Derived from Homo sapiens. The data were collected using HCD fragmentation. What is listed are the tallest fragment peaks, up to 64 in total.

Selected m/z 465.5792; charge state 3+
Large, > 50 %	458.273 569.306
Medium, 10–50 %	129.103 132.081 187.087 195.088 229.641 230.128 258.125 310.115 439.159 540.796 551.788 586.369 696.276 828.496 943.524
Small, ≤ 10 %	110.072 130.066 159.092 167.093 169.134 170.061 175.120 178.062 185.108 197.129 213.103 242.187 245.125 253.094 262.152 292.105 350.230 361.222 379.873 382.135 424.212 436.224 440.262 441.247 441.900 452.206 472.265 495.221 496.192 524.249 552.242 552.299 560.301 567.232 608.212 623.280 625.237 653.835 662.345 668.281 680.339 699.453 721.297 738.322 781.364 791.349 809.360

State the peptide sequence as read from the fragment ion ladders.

From precursor m/z 465.5792 and charge 3+, the neutral mass comes to 1393.716 Da.

For the y series, read from the C-terminus and start from water plus a proton (19.018):
y1 175.120: +156.102 = R
y2 262.152: +87.032 = S
y3 361.222: +99.070 = V
y4 458.273: +97.051 = P
y5 586.369: +128.096 = K
y6 699.453: +113.084 = L/I
y7 828.496: +129.043 = E
y8 943.524: +115.028 = D
The gap from the last y ion to the whole peptide (MH+) is 451.20, which corresponds to unidentified residues

We read the b series from the N-terminus, starting from a proton (1.007):
b2 258.125: +257.118 = maybe A + W, or E + K, or E + Q; order not shown
b4 452.206: +194.081 = maybe G + H; order not shown
b5 567.232: +115.026 = D
b6 696.276: +129.044 = E
b7 809.360: +113.084 = L/I

Partial sequence: [257.118 Da][194.081 Da]DELKPVSR. Read L as L or I.

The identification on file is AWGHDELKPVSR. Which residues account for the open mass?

Gap 257.118 -> AW (257.116)
Gap 194.081 -> GH (194.080)
Total: 1393.710 Da calculated, 1393.716 Da from the precursor.

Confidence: secure, 99%
Matched peaks:
y1	175.120
y2	262.152
y3	361.222
y4	458.273
y4++	229.641
y5	586.369
y6	699.453
y6++	350.230
y7	828.496
y8	943.524
y8++	472.265
y9++	540.796
y10++	569.306
y10+++	379.873
y11++	662.345
y11+++	441.900
b2	258.125
b4	452.206
b5	567.232
b6	696.276
b7	809.360
y2-NH3	245.125
y4-H2O	440.262
y4-NH3	441.247
y10-H2O++	560.301
y11-NH3++	653.835
b7-H2O	791.349
a2	230.128
a4	424.212
a6	668.281
a7	781.364
int GH-CO	167.093
int PV-CO	169.134
int GH	195.088
int PV	197.129
int LK	242.187
int HD	253.094
int GHD	310.115
int HDE	382.135
int GHDE	439.159
int HDEL	495.221
int WGHD	496.192
Imm-H	110.072
Imm-W	159.092